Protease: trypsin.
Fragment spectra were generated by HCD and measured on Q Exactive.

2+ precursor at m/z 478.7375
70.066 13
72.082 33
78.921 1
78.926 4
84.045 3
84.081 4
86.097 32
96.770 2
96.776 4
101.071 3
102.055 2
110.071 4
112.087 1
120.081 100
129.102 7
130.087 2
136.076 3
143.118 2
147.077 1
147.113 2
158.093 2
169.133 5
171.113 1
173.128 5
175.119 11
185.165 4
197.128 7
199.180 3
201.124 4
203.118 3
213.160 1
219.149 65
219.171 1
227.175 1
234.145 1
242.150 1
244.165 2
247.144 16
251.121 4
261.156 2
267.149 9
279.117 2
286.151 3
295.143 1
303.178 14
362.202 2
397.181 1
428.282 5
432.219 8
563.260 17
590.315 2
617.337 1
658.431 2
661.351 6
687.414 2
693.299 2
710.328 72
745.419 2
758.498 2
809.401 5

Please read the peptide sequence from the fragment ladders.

The 2+ precursor at m/z 478.7375 corresponds to a neutral mass of 955.460 Da.

Stepping through the y ions from the C-terminus, beginning from water plus a proton (19.018):
y1 175.119: +156.101 = R
y2 303.178: +128.059 = Q
y3 432.219: +129.041 = E
y4 563.260: +131.041 = M
y5 710.328: +147.068 = F
y6 809.401: +99.073 = V
Subtract the last y ion from the whole peptide (MH+): 147.07 = F

The match is FVFMEQR (calculated mass 955.459 Da).

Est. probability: 99%
Ions assigned: immonium F = 120.081, y5 = 710.328, a2 = 219.149, immonium V = 72.082, y4 = 563.260, b2 = 247.144, y2 = 303.178, y1 = 175.119, y3 = 432.219, y6 = 809.401, FM-CO internal = 251.121, immonium E-H2O = 84.045, y2-NH3 = 286.151, immonium Q = 101.071, immonium E = 102.055, y5-NH3 = 693.299, y1-NH3 = 158.093, FM internal = 279.117, immonium R-NH3 = 112.087